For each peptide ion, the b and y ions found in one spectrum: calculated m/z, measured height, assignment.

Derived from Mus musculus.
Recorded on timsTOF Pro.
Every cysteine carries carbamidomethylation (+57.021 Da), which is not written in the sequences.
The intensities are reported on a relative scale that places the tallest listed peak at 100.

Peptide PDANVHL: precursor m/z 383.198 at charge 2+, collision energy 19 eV
368.229 39 y3
398.167 27 b4
482.272 16 y4
497.235 21 b5
553.309 51 y5
634.294 42 b6
668.336 100 y6

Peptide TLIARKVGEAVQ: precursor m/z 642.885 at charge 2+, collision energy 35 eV
328.223 88 b3
399.260 17 b4
503.246 61 y5
555.361 33 b5
602.314 100 y6
683.456 69 b6
782.525 98 b7
839.546 55 b8
886.510 38 y8
957.548 14 y9
968.589 81 b9
1039.626 53 b10
1070.632 33 y10

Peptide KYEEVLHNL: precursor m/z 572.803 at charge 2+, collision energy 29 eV
383.204 66 y3
421.208 53 b3
496.288 28 y4
550.251 59 b4
595.356 16 y5
649.319 58 b5
724.399 50 y6
762.403 100 b6
853.441 29 y7
899.462 58 b7
1016.505 49 y8

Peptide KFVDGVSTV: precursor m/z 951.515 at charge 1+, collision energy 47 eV
375.239 32 b3
405.234 28 y4
490.266 62 b4
547.287 8 b5
577.283 44 y6
646.356 100 b6
676.351 42 y7
733.388 39 b7
823.420 18 y8
834.436 23 b8

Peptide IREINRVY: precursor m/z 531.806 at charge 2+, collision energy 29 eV
437.251 29 y3
512.319 68 b4
551.294 29 y4
626.362 42 b5
664.378 100 y5
793.420 88 y6

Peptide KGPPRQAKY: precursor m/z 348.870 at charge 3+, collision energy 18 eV
368.217 70 b7^2+
430.243 62 y7^2+
432.264 35 b8^2+
458.754 100 y8^2+
509.272 15 y4
536.330 19 b5
735.426 33 b7
762.426 33 y6
859.478 19 y7

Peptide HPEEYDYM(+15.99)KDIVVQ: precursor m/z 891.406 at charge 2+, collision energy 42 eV
364.162 100 b3
493.204 44 b4
656.267 24 b5
701.419 40 y6
771.294 90 b6
848.455 34 y7
934.358 16 b7
1011.518 57 y8
1081.393 41 b8

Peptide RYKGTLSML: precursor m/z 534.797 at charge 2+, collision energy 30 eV
448.267 100 b3
564.306 54 y5
606.336 88 b5
719.420 64 b6
806.452 76 b7
937.492 22 b8

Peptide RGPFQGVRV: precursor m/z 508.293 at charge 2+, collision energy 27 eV
430.277 100 y4
458.251 36 b4
558.336 33 y5
586.310 43 b5
643.331 53 b6
705.404 22 y6
742.399 36 b7
802.457 31 y7
859.478 40 y8

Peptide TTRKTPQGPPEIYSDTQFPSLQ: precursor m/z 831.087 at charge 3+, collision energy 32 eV
347.193 21 y3
444.245 100 y4
532.796 19 b10^2+
591.314 27 y5
597.317 22 b11^2+
653.859 41 b12^2+
735.391 33 b13^2+
778.907 38 b14^2+
836.420 34 b15^2+
886.944 45 b16^2+
950.974 48 b17^2+
1024.508 80 b18^2+
1073.034 25 b19^2+

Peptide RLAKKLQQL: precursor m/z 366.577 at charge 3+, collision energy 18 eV
299.213 100 b5^2+
341.230 46 b3
419.785 87 b7^2+
469.325 48 b4
483.814 72 b8^2+
597.419 87 b5
828.530 24 y7

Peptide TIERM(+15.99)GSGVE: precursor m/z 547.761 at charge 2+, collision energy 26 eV
344.182 74 b3
448.204 48 y5
500.283 79 b4
595.239 74 y6
647.318 23 b5
751.340 11 y7
791.372 64 b7
848.393 89 b8
880.383 93 y8
947.461 100 b9